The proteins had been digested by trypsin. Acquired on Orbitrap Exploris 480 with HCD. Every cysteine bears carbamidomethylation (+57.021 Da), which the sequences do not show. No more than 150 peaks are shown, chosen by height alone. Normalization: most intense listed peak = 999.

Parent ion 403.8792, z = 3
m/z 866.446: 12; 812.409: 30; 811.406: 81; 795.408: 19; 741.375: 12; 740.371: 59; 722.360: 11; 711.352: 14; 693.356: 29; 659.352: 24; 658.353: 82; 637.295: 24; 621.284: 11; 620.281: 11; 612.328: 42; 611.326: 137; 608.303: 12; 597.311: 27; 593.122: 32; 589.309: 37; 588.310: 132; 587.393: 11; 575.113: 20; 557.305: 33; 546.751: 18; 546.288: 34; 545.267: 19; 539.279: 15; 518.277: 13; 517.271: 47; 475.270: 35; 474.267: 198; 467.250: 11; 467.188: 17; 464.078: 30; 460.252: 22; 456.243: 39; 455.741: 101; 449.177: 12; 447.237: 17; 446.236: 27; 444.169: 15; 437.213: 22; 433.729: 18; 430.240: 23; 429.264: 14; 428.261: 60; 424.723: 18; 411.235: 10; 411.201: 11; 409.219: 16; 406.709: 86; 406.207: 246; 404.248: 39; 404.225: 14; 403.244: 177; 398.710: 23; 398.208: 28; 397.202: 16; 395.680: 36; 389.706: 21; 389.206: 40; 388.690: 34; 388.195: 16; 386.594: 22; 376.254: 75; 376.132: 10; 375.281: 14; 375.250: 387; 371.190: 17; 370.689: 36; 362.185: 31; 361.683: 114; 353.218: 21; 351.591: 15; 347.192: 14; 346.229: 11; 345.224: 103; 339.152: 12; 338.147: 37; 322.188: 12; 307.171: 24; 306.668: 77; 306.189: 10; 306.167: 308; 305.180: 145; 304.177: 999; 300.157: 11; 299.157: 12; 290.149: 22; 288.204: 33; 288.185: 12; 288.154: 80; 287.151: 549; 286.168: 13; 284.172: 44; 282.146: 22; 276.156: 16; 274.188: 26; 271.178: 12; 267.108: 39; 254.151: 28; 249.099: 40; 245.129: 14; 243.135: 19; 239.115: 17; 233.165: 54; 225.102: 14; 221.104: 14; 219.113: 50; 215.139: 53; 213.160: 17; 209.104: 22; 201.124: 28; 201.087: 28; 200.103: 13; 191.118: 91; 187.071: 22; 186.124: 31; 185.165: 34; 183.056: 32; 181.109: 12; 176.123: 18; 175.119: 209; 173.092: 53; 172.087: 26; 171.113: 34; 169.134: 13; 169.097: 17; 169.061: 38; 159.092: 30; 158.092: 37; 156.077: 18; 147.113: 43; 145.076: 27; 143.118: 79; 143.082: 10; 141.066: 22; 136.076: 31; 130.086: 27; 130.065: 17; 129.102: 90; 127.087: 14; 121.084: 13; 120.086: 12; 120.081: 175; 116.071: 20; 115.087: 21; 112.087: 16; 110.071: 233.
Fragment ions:
175.119,y_1 +R
274.188,y_2 +V
345.224,y_3 +A
474.267,y_4 +E
611.326,y_5 +H
306.167,y_5^2+
740.371,y_6 +E
370.689,y_6^2+
811.406,y_7 +A
406.207,y_7^2+
455.741,y_8^2+ +V
187.071,b_2 +EG
300.157,b_3 +L
158.092,y_1-NH3
722.360,y_6-H2O
361.683,y_6-H2O^2+
397.202,y_7-H2O^2+
169.061,b_2-H2O
282.146,b_3-H2O
338.147,AEH internal
437.213,VAEH internal
467.188,AEHE internal
110.071,imm H
112.087,imm R-NH3
176.123,y_1 isotope
306.668,y_5^2+ isotope
307.171,y_5^2+ 2nd isotope
339.152,AEH internal isotope
346.229,y_3 isotope
362.185,y_6-H2O^2+ isotope
371.190,y_6^2+ isotope
406.709,y_7^2+ isotope
456.243,y_8^2+ isotope
475.270,y_4 isotope
612.328,y_5 isotope
741.375,y_6 isotope
812.409,y_7 isotope
Likeliest peptide: EGLVAEHEAVR
Match confidence: 0.99
Other possibilities: none
PTMs: none | Mass error: +0.7 ppm | Share of listed intensity explained: 32% | Cleavages seen: 9 of 10 | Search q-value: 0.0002 | Residues whose order the peaks leave open: E1-G2